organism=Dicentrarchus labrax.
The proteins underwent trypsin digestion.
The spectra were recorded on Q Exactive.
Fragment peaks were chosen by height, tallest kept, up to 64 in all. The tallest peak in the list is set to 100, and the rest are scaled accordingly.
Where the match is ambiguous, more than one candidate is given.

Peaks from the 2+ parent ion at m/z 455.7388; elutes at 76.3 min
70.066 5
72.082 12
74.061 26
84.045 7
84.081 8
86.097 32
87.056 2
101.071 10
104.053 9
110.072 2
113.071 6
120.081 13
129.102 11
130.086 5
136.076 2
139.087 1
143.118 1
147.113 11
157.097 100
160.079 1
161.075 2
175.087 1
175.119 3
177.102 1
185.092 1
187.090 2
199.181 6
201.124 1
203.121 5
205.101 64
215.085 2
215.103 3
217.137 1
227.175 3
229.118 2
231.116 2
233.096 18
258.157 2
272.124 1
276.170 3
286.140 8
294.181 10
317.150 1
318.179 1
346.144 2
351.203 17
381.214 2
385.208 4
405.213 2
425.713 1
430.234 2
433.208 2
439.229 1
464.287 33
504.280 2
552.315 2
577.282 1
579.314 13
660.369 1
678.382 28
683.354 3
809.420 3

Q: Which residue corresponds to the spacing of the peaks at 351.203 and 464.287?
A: That is a gap of 113.084, so it matches leucine or isoleucine (L/I) (residue mass 113.084).

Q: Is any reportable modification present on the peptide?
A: No, there is none to report.

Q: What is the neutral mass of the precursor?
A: 909.463 Da, calculated as (m/z − 1.00728) × 2.

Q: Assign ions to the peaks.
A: 72.08 imm(V); 74.06 a1; 84.08 imm(K-NH3); 86.10 imm(L/I); 104.05 imm(M); 120.08 imm(F); 129.10 y1-H2O; 130.09 y1-NH3; 147.11 y1; 201.12 int. DL-CO; 203.12 int. MV-CO; 205.10 a2; 215.09 b2-H2O; 215.10 int. VD; 229.12 int. DL; 231.12 int. MV; 233.10 b2; 276.17 y2-H2O; 286.14 int. DLG; 294.18 y2; 318.18 int. LGF; 346.14 int. MVD; 351.20 y3; 385.21 int. VDLG; 405.21 y7++; 433.21 int. DLGF; 464.29 y4; 579.31 y5; 660.37 y6-H2O; 678.38 y6; 809.42 y7

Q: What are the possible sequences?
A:
  TMVDLGFK | 99%